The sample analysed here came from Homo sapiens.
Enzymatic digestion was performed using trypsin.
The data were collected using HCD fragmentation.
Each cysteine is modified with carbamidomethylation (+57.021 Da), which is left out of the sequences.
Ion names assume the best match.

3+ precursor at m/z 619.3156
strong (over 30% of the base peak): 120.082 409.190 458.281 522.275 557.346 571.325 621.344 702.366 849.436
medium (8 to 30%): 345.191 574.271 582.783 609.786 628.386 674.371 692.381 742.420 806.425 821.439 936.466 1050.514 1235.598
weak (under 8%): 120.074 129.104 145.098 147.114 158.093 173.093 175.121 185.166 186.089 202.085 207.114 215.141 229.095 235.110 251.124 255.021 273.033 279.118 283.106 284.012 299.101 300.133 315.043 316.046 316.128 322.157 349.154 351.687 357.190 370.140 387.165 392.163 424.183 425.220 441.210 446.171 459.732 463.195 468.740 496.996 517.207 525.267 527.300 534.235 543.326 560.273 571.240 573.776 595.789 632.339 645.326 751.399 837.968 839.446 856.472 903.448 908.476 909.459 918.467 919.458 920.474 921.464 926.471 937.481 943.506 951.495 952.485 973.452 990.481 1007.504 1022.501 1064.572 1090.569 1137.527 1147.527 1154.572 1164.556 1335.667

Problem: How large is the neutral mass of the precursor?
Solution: Taking the proton mass 1.00728 off the m/z and then multiplying by 3 gives 1854.925 Da.

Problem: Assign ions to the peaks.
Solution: 702.366 is b6, 522.275 is y4, 621.344 is y5, 571.325 is b5, 557.346 is y5-CH4SO, 120.082 is imm. F, 849.436 is b7, 409.190 is y3, 692.381 is y6, 1050.514 is b9, 628.386 is y6-CH4SO, 936.466 is b8, 345.191 is y3-CH4SO, 582.783 is b10++, 821.439 is a7, 674.371 is y6-H2O, 609.786 is b11-NH3++, 574.271 is b10-NH3++, 806.425 is y7, 1235.598 is b11, 856.472 is y8-CH4SO, 920.474 is y8, 543.326 is a5, 175.121 is y1, 316.128 is int(SNN), 1007.504 is y9, 1164.556 is b10, 908.476 is a8, 229.095 is int(NN), 357.190 is b3, 990.481 is y9-NH3, 943.506 is y9-CH4SO, 1147.527 is b10-NH3, 441.210 is b4-NH3, 903.448 is y8-NH3, 300.133 is int(NNA), 202.085 is int(SN), 322.157 is y2, 1090.569 is y10-CH4SO, 459.732 is b8-H2O++, 1154.572 is y10, 387.165 is int(SNNA), 251.124 is int(MF-CO), 235.110 is int(FS), 158.093 is y1-NH3, 468.740 is b8++, 186.089 is int(NA), 573.776 is b10-H2O++, 425.220 is b7++, 349.154 is int(FSN), 463.195 is int(FSNN), 392.163 is y3-NH3, 279.118 is int(MF), 351.687 is b6++, 207.114 is int(FS-CO), 215.141 is int(TL)

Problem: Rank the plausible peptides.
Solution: {"RAETLMFSNNAVISM[Oxidation]R": 0.99}

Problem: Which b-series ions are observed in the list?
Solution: b3, b5, b6, b7, b8, b9, b10 and b11.